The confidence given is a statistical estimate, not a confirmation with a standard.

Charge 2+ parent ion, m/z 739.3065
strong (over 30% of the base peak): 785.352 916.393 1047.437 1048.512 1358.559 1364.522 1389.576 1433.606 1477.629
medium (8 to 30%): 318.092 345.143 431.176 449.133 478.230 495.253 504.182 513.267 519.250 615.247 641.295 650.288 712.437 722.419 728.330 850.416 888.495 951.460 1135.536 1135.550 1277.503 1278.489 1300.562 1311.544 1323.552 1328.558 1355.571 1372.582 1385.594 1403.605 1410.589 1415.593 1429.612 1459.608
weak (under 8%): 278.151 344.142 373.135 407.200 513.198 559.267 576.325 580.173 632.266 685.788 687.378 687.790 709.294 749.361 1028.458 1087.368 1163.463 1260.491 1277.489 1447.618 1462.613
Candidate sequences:
#1 LSN[Deamidated]DMMGSYAEMK	90%
Matched intensity: 31%; Backbone bonds with an ion: 10 of 12; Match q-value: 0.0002; Protein match: Apolipoprotein B-100 (APOB, P04114); Residues: 1738-1750; Taxon: Homo sapiens
Ions assigned: 278.15 (y2), 318.09 (SN[Deamidated]D internal), 407.20 (y3), 431.18 (b4), 449.13 (SN[Deamidated]DM internal), 478.23 (y4), 641.30 (y5), 728.33 (y6), 785.35 (y7), 916.39 (y8), 1047.44 (y9), 1277.49 (y11), 1364.52 (y12)

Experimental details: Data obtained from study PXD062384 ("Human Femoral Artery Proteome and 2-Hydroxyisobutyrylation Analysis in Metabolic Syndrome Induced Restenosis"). Material from Homo sapiens was analysed. Enzyme: trypsin. Measured on timsTOF Pro. Charge deconvolution was applied to those fragments whose charge was readable.